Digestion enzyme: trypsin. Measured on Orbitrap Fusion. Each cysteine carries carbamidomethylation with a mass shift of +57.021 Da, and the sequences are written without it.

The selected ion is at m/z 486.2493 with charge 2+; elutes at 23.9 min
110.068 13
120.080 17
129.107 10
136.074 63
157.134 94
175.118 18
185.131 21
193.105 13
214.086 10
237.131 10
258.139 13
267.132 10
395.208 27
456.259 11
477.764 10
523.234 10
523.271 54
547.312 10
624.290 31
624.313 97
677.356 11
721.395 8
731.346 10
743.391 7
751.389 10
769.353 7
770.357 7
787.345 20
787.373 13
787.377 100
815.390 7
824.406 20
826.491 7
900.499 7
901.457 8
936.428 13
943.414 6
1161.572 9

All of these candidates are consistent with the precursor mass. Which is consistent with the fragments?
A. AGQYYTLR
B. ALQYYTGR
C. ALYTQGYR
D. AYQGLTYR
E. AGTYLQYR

Final answer: C, ALYTQGYR.

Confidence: 0.99
Peak labels: 136.074: imm. Y, 157.134: a2, 175.118: y1, 185.131: b2, 395.208: y3, 523.271: y4, 624.313: y5, 769.353: y6-H2O, 770.357: y6-NH3, 787.373: y6